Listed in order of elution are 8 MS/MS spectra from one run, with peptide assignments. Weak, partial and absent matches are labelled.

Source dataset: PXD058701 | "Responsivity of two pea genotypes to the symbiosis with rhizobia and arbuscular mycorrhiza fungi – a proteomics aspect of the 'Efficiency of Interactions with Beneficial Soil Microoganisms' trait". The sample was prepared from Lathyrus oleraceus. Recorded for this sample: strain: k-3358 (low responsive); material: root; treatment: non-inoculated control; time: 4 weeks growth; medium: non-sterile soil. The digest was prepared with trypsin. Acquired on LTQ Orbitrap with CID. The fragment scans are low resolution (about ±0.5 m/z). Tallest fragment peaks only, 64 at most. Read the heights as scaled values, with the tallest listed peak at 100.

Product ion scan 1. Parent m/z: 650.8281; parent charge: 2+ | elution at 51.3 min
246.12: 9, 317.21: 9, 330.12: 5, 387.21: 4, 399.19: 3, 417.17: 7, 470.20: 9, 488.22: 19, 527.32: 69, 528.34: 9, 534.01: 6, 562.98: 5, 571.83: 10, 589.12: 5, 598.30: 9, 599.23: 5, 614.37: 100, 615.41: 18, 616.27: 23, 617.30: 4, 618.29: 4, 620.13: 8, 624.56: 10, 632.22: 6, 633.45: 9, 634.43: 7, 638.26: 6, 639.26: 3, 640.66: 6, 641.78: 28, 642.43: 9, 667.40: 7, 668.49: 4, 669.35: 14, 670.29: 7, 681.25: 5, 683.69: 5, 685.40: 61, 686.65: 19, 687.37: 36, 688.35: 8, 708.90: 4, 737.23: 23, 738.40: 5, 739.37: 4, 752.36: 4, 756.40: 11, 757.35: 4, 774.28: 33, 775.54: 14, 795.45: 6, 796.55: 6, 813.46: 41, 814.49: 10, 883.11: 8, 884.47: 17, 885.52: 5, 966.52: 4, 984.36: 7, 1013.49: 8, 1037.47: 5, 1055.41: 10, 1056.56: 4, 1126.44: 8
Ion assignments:
1013.49 b12
1126.44 b13
598.30 y5-NH3 or b8-NH3
669.35 y6-NH3 or b9-NH3
641.78 p-H2O(2+)
Candidate: DGVSAGAGATEPIR [25%]; GNIEIDNGEALR [15%]
Different peptides fit this precursor.

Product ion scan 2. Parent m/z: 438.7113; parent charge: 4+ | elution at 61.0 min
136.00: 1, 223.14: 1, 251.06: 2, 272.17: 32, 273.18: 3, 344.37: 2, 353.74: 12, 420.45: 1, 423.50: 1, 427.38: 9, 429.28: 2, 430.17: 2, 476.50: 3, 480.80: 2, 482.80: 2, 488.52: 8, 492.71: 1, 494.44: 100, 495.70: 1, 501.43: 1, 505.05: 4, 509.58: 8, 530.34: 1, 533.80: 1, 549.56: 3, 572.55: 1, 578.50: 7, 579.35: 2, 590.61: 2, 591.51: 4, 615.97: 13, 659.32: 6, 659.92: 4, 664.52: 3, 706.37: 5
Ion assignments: none
Candidate: none found

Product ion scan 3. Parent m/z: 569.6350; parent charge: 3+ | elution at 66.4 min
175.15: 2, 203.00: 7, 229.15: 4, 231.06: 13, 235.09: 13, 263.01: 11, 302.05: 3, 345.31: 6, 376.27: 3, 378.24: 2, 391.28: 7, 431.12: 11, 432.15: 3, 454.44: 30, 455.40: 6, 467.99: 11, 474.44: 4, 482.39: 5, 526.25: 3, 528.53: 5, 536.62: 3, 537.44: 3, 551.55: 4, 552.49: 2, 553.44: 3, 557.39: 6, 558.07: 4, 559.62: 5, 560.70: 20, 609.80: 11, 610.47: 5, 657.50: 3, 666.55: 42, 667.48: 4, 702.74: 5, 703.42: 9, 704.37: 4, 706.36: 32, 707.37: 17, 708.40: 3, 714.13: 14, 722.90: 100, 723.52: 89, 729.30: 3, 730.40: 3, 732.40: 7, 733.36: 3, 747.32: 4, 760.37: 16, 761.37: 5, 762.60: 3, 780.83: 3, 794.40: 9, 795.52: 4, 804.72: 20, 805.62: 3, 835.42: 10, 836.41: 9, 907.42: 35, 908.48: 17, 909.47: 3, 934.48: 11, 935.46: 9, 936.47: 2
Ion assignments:
732.40 y6
609.80 y10(2+)
666.55 y11(2+)
722.90 y12(2+)
804.72 y13(2+)
263.01 b2
376.27 b3
560.70 b9-H2O(2+)
235.09 a2
733.36 y6 M+1
Candidate: VYIIYHSVYGHVEK [95%]

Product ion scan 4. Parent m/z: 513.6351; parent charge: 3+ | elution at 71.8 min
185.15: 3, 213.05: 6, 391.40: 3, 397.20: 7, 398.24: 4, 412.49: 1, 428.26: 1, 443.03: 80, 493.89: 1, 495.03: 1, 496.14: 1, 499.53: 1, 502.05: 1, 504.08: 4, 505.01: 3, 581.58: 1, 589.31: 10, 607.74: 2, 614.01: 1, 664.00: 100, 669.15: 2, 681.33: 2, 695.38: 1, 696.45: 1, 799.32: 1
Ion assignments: none
Candidate: unknown

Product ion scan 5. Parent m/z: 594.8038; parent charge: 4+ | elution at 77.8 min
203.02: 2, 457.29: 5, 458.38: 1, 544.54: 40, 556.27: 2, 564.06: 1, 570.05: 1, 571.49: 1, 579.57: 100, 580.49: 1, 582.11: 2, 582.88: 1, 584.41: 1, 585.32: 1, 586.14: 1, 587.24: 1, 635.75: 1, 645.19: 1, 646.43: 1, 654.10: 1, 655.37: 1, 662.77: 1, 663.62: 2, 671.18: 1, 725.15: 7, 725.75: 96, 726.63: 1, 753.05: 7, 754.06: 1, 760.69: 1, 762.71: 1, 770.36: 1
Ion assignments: none
Candidate: none found

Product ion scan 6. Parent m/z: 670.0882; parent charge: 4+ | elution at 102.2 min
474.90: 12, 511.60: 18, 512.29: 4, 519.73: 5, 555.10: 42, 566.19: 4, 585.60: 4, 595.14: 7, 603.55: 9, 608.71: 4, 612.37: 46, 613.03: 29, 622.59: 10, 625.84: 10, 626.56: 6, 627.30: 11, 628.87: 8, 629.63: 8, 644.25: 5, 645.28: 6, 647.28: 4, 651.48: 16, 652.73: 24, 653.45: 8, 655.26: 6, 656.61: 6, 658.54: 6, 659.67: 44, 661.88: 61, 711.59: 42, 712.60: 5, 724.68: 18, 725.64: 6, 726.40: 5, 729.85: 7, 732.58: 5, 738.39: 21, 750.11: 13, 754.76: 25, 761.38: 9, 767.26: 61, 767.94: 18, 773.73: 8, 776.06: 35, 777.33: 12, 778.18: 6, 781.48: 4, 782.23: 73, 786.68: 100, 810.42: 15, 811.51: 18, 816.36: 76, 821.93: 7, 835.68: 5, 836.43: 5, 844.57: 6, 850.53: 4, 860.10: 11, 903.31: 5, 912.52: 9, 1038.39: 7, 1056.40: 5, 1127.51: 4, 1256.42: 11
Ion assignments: none
Candidate: no peptide assigned

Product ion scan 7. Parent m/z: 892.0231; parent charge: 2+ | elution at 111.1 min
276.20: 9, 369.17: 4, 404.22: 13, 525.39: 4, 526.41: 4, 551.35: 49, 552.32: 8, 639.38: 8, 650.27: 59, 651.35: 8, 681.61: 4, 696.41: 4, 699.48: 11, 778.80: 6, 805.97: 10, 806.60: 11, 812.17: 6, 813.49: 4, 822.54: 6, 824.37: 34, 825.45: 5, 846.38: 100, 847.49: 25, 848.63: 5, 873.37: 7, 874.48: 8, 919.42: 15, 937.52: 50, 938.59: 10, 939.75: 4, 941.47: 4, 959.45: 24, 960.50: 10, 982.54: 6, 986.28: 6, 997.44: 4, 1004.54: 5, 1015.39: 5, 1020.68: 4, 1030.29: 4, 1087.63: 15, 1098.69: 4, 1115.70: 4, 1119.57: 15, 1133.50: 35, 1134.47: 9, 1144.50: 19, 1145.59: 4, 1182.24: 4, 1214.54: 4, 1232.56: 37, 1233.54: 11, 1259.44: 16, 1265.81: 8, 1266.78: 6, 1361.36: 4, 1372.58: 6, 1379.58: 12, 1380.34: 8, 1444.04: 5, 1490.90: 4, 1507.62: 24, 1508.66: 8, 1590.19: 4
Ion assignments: none
Candidate: no peptide assigned

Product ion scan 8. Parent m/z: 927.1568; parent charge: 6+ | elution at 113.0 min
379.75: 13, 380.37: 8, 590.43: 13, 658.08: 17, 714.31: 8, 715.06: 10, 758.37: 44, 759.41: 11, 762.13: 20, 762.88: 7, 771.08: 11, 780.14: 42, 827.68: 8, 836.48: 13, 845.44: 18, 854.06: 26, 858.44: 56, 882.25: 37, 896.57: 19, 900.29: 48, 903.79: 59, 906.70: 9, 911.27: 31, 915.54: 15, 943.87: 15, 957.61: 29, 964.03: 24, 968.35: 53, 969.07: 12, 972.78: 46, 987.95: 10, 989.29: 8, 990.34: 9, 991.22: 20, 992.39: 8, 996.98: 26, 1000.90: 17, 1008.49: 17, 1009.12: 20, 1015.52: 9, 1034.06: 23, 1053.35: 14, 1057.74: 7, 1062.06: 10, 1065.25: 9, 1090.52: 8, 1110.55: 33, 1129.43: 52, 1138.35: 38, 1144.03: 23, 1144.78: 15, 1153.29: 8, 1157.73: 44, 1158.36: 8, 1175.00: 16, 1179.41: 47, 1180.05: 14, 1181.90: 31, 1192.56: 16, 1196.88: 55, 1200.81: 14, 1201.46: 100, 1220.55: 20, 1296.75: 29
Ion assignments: none
Candidate: no confident match